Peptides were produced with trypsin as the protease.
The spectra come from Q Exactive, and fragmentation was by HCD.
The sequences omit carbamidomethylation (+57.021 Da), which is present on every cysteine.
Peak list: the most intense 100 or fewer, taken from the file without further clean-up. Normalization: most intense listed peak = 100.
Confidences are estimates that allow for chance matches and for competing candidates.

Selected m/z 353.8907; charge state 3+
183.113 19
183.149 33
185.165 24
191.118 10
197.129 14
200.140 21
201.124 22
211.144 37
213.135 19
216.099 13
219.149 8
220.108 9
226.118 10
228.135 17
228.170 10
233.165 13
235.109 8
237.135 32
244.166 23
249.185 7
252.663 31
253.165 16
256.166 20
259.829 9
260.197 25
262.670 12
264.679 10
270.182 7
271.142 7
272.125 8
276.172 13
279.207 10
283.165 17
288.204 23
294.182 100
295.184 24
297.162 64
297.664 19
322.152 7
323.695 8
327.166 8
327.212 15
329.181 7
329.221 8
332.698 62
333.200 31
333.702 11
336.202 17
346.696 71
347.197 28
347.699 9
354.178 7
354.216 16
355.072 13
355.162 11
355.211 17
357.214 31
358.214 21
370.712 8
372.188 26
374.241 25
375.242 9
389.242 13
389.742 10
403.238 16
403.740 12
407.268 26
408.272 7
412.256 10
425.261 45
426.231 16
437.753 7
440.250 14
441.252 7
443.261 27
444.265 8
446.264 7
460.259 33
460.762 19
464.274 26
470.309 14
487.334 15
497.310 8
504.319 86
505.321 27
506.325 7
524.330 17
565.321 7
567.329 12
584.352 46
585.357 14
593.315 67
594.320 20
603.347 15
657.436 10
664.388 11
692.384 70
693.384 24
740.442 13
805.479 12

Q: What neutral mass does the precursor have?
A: Take the m/z, subtract 1.00728, multiply what remains by 3, and you get 1058.650 Da.

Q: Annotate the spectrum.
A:
- 294.182: y2
- 407.268: y3
- 504.319: y4
- 252.663: y4^2+
- 228.170: b2
- 329.221: b3
- 443.261: b4
- 276.172: y2-H2O
- 211.144: b2-NH3
- 426.231: b4-NH3
- 253.165: y4^2+ 13C
- 295.184: y2 13C
- 408.272: y3 13C
- 444.265: b4 13C
- 505.321: y4 13C
- 506.325: y4 13C2

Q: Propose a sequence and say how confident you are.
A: {"VKTNLPIFK": "very high, 99%"}

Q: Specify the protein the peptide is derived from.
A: Sorting nexin-3 (SNX3, O60493), residues 53 to 61.

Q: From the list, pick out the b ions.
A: b2, b3 and b4.

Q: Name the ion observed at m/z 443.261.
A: The peak at m/z 443.261 is assigned to b4, which represents the first 4 residues (VKTN), charge 1+.